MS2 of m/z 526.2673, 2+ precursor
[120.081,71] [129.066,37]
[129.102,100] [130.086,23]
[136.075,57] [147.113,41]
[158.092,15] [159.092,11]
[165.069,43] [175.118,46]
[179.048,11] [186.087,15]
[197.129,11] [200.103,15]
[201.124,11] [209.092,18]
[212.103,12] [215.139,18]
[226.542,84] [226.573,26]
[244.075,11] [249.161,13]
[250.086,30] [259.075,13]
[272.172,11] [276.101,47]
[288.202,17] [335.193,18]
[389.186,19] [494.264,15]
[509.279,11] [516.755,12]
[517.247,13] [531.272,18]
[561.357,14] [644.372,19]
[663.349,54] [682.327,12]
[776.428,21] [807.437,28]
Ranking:
1. M(+15.99)QISAQMVK	90%
Mods: oxidation on M1
Elemental formula: C43H78N12O14S2
Error: -0.1 ppm
Bonds covered: 3 of 8
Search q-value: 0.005
Protein: Elongation factor Ts (tsf, A0AAE5XDG2)
Residues: 1-9
Neutral mass: 1050.520 Da
Peak labels: {"147.113": "y1", "663.349": "y6", "776.428": "y7", "276.101": "b2", "389.186": "b3", "129.102": "y1-H2O", "130.086": "y1-NH3", "212.103": "b2-CH4SO", "259.075": "b2-NH3", "494.264": "precursor-CH4SO^2+"}

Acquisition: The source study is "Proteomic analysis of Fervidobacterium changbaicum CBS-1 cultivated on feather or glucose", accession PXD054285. Sample source (organism): Fervidobacterium changbaicum. Sample details: strain: CBS-1; genome: CP026721. Cleaved with trypsin. What were the spectra measured on? Orbitrap Exploris 480.